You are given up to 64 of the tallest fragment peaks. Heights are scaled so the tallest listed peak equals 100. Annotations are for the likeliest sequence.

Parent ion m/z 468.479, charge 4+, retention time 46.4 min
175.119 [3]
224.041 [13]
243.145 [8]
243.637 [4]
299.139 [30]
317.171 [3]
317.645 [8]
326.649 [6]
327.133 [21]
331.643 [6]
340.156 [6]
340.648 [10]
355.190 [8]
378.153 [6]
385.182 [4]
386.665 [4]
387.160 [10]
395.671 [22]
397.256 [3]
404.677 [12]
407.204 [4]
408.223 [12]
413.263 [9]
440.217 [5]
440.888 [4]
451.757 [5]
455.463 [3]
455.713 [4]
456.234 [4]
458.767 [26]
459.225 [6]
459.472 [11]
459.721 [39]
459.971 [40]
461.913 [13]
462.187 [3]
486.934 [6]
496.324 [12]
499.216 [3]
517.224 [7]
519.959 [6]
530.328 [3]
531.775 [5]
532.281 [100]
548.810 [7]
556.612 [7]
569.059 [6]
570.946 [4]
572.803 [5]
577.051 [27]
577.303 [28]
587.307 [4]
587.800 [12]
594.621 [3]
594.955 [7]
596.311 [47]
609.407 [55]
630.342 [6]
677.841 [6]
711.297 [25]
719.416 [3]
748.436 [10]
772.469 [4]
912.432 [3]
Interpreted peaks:
y8^2: 532.28
y8^3: 355.19
y9^2 +Q: 596.31
y10^2 +Y: 677.84
b5: 517.22
y9-H2O^2: 587.31
y9-NH3^2: 587.80
b5-H2O: 499.22
Peptide call: ADTQTYQPYNKDWIK (possible, 60%)

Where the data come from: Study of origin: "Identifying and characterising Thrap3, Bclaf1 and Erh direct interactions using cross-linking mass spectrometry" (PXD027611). Origin (species): Mus musculus. Sample details: strain: mouse embryonic stem cells; material: nuclear extract; treatment: DSSO cross-linking; extract: anti-ARID1A immunoprecipitation, high-pH reversed-phase fractionated. The proteins had been digested by trypsin. Instrument and fragmentation method: Orbitrap Fusion Lumos, CID.